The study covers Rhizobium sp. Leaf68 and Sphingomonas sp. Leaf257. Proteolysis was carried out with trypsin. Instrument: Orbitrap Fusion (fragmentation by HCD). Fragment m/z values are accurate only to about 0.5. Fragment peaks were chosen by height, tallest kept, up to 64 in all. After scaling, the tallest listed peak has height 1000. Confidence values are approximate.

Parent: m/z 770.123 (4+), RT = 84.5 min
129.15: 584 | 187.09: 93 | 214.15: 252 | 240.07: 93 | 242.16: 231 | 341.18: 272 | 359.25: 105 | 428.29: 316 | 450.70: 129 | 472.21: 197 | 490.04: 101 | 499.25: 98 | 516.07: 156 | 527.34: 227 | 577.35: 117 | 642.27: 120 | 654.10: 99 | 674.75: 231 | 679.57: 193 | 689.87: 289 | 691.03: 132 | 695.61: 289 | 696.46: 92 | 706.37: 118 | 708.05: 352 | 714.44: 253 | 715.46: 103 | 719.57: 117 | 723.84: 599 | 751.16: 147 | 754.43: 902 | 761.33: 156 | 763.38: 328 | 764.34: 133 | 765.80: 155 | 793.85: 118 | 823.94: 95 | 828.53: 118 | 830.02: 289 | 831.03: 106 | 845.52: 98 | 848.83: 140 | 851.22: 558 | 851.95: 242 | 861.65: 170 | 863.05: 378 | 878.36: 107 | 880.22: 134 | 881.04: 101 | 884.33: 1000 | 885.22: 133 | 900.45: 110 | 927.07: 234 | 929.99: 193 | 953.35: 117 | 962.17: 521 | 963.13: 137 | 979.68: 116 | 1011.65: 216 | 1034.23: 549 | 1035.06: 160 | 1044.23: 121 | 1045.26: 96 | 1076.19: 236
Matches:
* ADLKVGDEVEVYVDRVENM[Oxidation]HGEAMLSR, 99%
Mods: oxidation on M19; Chemical formula: C129H209N37O46S2; Theoretical neutral mass: 3076.4594 Da; Matched intensity: 33%; Precursor neutral mass: 3076.463 Da; Order not shown by the fragments: A1-D2, G6-E8, Y12-R15, V16-M19, A23-R27
Fragment annotation:
129.15: 584 <n/a> | 187.09: 93 <b2> | 214.15: 252 <n/a> | 240.07: 93 <n/a> | 242.16: 231 <n/a> | 341.18: 272 <n/a> | 359.25: 105 <n/a> | 428.29: 316 <b4> | 450.70: 129 <n/a> | 472.21: 197 <n/a> | 490.04: 101 <n/a> | 499.25: 98 <n/a> | 516.07: 156 <n/a> | 527.34: 227 <b5> | 577.35: 117 <y5> | 642.27: 120 <n/a> | 654.10: 99 <n/a> | 674.75: 231 <n/a> | 679.57: 193 <n/a> | 689.87: 289 <n/a> | 691.03: 132 <n/a> | 695.61: 289 <y12^2+> | 696.46: 92 <n/a> | 706.37: 118 <y6> | 708.05: 352 <n/a> | 714.44: 253 <n/a> | 715.46: 103 <n/a> | 719.57: 117 <n/a> | 723.84: 599 <n/a> | 751.16: 147 <n/a> | 754.43: 902 <n/a> | 761.33: 156 <n/a> | 763.38: 328 <y7> | 764.34: 133 <y7 isotope> | 765.80: 155 <parent-H2O^4+> | 793.85: 118 <n/a> | 823.94: 95 <n/a> | 828.53: 118 <b8> | 830.02: 289 <n/a> | 831.03: 106 <n/a> | 845.52: 98 <n/a> | 848.83: 140 <n/a> | 851.22: 558 <y22^3+> | 851.95: 242 <n/a> | 861.65: 170 <n/a> | 863.05: 378 <n/a> | 878.36: 107 <n/a> | 880.22: 134 <n/a> | 881.04: 101 <n/a> | 884.33: 1000 <y23^3+> | 885.22: 133 <n/a> | 900.45: 110 <y8> | 927.07: 234 <y24^3+> | 929.99: 193 <n/a> | 953.35: 117 <n/a> | 962.17: 521 <y16^2+> | 963.13: 137 <n/a> | 979.68: 116 <n/a> | 1011.65: 216 <y17^2+> | 1034.23: 549 <n/a> | 1035.06: 160 <n/a> | 1044.23: 121 <n/a> | 1045.26: 96 <n/a> | 1076.19: 236 <y18^2+>